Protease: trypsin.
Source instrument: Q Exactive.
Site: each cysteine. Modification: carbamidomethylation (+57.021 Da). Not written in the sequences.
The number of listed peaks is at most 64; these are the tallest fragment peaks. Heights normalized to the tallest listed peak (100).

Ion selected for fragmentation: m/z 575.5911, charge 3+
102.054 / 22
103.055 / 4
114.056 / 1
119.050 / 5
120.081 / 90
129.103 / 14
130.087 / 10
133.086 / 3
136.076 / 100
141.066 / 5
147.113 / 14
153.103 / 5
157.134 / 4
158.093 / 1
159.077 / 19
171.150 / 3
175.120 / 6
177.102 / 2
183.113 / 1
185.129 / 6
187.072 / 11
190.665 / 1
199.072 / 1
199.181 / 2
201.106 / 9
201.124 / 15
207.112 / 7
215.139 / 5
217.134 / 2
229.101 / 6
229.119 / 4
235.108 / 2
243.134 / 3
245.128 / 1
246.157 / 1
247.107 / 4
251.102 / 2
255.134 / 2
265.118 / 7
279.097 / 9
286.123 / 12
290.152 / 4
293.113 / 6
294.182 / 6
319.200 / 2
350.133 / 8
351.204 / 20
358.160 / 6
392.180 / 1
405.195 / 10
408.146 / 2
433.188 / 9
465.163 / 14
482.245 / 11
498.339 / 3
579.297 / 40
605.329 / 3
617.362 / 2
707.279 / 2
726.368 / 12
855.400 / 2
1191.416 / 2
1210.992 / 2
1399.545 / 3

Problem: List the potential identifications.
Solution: {"DAYDIEYEFPMGFK": "99%"}

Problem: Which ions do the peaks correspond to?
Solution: immonium E (102.054), immonium F (120.081), y1-H2O (129.103), y1-NH3 (130.087), immonium Y (136.076), y1 (147.113), a2 (159.077), b2 (187.072), PM-CO internal (201.106), DI-CO internal (201.124), AY-CO internal (207.112), IE-CO internal (215.139), FP-CO internal (217.134), PM internal (229.101), DI internal (229.119), AY internal (235.108), IE internal (243.134), FP internal (245.128), YD-CO internal (251.102), EY-CO internal (265.118), YD internal (279.097), PMG internal (286.123), y5++ (290.152), EY internal (293.113), y2 (294.182), b3 (350.133), y3 (351.204), DIE internal (358.160), YDI internal (392.180), FPMG internal (433.188), b4 (465.163), y4 (482.245), y5 (579.297), y6 (726.368)

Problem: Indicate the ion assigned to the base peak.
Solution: Peak at m/z 136.076, assigned immonium Y: the immonium ion of tyrosine.